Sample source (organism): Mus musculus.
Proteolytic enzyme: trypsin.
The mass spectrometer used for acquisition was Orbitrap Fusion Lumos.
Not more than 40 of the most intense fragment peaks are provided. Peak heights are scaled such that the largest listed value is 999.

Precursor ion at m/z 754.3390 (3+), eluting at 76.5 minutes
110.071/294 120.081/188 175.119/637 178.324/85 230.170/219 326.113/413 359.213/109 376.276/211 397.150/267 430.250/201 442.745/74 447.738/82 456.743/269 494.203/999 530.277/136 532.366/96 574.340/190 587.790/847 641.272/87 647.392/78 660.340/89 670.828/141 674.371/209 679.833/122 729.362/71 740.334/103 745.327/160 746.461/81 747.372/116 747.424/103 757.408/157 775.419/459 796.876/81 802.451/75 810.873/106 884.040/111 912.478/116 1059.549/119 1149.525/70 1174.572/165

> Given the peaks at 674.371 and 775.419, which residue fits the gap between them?
Delta = 101.048; match: threonine (T) (residue mass 101.048).

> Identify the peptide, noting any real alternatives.
- [TMT6plex]-EAPFTHFDPSC[Methylthio]LFPAC[Trioxidation]R | 0.90

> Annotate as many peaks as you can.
{"y1": 175.119, "y2": 326.113, "y3": 397.150, "y4": 494.203, "y5": 641.272, "b1": 359.213, "b2": 430.250, "b4": 674.371, "b5": 775.419, "b6": 912.478, "b6^2": 456.743, "b7": 1059.549, "b7^2": 530.277, "b8": 1174.572, "b8^2": 587.790, "b10^2": 679.833, "b12^2": 810.873, "b5-H2O": 757.408, "b6-H2O^2": 447.738, "b10-H2O^2": 670.828, "b11-H2O^2": 745.327, "a5": 747.424, "imm H": 110.071, "imm F": 120.081, "intact tag": 230.170}

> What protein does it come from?
Carbonic anhydrase 3 (Ca3, P16015), residues 172 to 188.

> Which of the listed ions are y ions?
y1, y2, y3, y4 and y5.

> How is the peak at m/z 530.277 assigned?
m/z 530.277 represents b7^2, namely the first 7 residues (EAPFTHF), charge 2+.